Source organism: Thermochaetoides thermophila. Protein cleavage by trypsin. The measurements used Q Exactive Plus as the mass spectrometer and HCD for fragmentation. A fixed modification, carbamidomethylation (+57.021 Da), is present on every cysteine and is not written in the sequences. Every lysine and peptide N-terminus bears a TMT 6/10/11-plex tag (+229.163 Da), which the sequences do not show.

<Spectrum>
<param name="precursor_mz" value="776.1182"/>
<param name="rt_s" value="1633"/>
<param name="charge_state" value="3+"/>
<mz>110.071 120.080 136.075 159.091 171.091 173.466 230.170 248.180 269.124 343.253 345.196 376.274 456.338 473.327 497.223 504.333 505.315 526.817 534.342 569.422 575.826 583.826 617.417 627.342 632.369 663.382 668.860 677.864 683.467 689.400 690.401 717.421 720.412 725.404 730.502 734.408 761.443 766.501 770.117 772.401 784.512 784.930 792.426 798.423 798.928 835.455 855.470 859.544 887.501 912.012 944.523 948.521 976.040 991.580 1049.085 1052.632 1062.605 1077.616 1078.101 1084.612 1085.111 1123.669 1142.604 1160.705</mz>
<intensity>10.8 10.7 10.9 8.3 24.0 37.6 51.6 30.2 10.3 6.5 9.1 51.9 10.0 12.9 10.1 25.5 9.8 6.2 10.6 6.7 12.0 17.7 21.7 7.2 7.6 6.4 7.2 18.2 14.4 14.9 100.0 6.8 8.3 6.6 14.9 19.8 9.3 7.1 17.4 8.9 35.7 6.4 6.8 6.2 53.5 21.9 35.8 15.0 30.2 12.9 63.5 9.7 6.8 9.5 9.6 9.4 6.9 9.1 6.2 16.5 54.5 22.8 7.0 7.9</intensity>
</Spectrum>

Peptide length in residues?
14 residues long.

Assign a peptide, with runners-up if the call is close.
- DATKYESTLELLQK: 99%

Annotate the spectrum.
b10^2 (798.928) | y1 (376.274) | whole tag (230.170) | b11^2 (855.470) | y2 (504.333) | y3 (617.417) | b9^2 (734.408) | b8^2 (677.864) | b6^2 (583.826) | p-18^3 (770.117) | y5 (859.544) | y4 (730.502) | b12^2 (912.012) | immonium Y (136.075) | y13^2 (991.580) | b1 (345.196) | y8 (1160.705) | b7^2 (627.342) | b8-18^2 (668.860) | b13^2 (976.040) | b9-18^2 (725.404)

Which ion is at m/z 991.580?
The signal at m/z 991.580 corresponds to y13^2, namely the last 13 residues (ATKYESTLELLQK), charge 2+.

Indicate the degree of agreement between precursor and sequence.
The m/z calculates to 776.1206, so the error is -3.1 ppm.

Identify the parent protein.
Endoplasmic reticulum junction formation protein lunapark (CTHT_0011300, G0S0U8, Chaetomium thermophilum), residues 126 to 139.

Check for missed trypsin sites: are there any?
The peptide has 1, after K4.